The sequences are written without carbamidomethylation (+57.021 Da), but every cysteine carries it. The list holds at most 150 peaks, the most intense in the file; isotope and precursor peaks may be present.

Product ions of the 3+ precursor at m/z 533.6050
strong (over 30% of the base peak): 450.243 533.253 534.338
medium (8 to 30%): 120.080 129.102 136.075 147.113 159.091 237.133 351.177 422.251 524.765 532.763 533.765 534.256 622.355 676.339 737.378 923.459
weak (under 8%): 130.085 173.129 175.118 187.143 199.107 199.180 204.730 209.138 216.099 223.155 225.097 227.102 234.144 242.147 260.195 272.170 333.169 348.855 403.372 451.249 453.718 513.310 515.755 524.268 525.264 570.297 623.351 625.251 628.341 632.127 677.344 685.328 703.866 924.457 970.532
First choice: HVNVPEWDTNFLK
Confidence: confident
Calculated monoisotopic mass: 1597.7889 Da
Precursor mass error: +2.7 ppm
Explained intensity: 43%
Bonds covered: 8 of 12
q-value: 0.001
Protein match: Skp1-related protein (skr-9, G5EFA9)
Residues: 99-111
Neutral mass: 1597.793 Da
Assignments: 450.243 [b4]; 120.080 [F immonium]; 159.091 [W immonium]; 737.378 [y6]; 237.133 [b2]; 129.102 [y1-H2O]; 676.339 [b6]; 622.355 [y5]; 923.459 [y7]; 351.177 [b3]; 147.113 [y1]; 422.251 [a4]; 451.249 [b4 isotope]; 924.457 [y7 isotope]; 130.085 [y1-NH3]; 227.102 [int PE]; 453.718 [y7-NH3^2+]; 260.195 [y2]; 333.169 [b3-H2O]; 216.099 [int TN]; 199.107 [int PE-CO]; 209.138 [a2]; 677.344 [b6 isotope]

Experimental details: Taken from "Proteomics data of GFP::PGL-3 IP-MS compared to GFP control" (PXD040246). Biological source: Caenorhabditis elegans. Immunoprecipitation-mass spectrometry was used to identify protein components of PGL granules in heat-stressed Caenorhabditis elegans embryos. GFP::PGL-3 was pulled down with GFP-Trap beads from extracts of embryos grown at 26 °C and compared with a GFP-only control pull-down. Conditions of this sample: material: embryos; treatment: heat stress (26 °C); extract: GFP-Trap immunoprecipitation. The protease here was trypsin. The mass spectrometer used was Orbitrap Exploris 480, with HCD as the fragmentation method.